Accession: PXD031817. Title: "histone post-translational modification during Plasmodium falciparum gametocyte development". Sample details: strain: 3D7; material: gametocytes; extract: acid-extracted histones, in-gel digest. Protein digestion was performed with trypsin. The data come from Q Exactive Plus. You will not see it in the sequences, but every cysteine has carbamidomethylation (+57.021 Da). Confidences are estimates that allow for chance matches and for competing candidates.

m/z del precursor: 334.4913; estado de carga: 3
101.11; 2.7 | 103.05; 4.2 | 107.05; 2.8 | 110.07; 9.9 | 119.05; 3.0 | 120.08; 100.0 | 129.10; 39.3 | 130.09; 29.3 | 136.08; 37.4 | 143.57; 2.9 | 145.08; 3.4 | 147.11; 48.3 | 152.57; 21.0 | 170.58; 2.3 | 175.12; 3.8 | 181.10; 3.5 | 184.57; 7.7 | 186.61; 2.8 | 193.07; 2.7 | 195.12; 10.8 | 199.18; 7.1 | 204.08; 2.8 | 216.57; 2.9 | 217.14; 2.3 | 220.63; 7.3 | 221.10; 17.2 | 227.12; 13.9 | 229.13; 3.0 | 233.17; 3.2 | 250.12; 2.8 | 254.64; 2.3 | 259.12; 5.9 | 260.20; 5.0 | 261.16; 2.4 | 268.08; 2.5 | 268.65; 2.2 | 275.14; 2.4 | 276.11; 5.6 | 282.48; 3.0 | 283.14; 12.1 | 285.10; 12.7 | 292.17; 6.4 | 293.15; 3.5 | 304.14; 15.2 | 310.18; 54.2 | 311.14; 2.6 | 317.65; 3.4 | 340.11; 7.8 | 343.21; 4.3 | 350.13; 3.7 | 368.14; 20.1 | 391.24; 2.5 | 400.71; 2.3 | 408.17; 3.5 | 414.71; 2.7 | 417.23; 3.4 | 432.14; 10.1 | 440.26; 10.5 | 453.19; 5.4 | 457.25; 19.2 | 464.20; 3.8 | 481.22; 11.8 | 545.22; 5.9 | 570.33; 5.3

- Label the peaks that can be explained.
  - 147.11: y(1)
- 310.18: y(2)
- 457.25: y(3)
- 229.13: y(3)++
- 570.33: y(4)
- 285.10: b(2)
- 432.14: b(3)
- 216.57: b(3)++
- 545.22: b(4)
- 129.10: y(1)-H2O
- 130.09: y(1)-NH3
- 292.17: y(2)-H2O
- 293.15: y(2)-NH3
- 221.10: b(2)-CH4SO
- 368.14: b(3)-CH4SO
- 481.22: b(4)-CH4SO
- 233.17: int LF-CO
- 261.16: int LF
- 283.14: int FY-CO
- 311.14: int FY
- 101.11: imm K
- 110.07: imm H
- 120.08: imm F
- 136.08: imm Y

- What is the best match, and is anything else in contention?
  M(ox)HM(ox)LFYK
Probability: 95%

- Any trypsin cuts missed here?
  No site was missed.

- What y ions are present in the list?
  y1, y2, y3 and y4.